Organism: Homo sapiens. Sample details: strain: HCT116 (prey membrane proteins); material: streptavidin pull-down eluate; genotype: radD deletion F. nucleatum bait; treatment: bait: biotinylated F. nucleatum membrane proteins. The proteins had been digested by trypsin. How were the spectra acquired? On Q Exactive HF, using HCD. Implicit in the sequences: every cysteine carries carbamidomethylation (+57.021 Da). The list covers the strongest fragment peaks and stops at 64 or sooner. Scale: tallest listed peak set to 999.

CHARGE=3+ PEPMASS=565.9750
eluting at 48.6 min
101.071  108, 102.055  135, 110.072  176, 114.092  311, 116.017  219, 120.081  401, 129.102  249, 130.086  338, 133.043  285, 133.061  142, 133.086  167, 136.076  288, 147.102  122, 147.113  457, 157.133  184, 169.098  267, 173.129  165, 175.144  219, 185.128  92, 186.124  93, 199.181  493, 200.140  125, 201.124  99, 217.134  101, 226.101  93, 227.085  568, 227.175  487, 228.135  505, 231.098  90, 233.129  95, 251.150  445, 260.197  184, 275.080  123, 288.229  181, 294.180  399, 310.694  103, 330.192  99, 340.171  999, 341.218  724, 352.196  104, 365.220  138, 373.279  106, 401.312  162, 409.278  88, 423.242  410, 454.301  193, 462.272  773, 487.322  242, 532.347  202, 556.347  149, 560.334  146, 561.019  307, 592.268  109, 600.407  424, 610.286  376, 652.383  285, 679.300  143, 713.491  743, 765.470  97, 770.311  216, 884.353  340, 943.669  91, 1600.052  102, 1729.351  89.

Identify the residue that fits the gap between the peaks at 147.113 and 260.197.
With a residue mass of 113.084, leucine or isoleucine (L/I) matches the gap of 113.084.

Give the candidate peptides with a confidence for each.
LHTEECNVLINLLK (99%)

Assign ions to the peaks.
102.055 imm E, 110.072 imm H, 129.102 y1-18, 130.086 y1-17, 133.043 imm C(cam), 147.113 y1, 251.150 b2, 260.197 y2, 341.218 int LIN, 352.196 b3, 373.279 y3, 454.301 int LINL, 487.322 y4, 592.268 b5-18, 600.407 y5, 610.286 b5, 713.491 y6, 770.311 b6, 884.353 b7